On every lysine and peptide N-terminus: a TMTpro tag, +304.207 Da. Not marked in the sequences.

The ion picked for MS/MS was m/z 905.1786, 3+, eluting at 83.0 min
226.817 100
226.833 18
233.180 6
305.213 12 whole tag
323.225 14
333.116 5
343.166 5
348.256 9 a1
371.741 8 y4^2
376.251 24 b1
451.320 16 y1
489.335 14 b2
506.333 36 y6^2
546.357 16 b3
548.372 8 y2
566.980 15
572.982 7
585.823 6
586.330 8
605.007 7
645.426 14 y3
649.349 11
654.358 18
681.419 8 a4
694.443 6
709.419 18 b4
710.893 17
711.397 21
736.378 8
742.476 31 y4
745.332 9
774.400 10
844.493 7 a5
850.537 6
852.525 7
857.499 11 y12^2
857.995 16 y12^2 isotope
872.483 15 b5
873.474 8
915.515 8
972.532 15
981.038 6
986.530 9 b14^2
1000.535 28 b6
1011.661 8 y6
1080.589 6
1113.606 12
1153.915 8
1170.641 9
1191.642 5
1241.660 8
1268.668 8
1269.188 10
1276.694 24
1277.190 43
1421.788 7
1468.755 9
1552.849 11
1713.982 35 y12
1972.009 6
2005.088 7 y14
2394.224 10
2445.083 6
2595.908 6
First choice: ALGYYQPTIEFDLRPPPK
Certainty: confident
Elemental formula: C116[13C]14H199N25[15N]4O33 | Share of listed intensity explained: 40% | Neutral mass: 2712.514 Da

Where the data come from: The protease used was trypsin. Spectra were acquired on Orbitrap Fusion Lumos.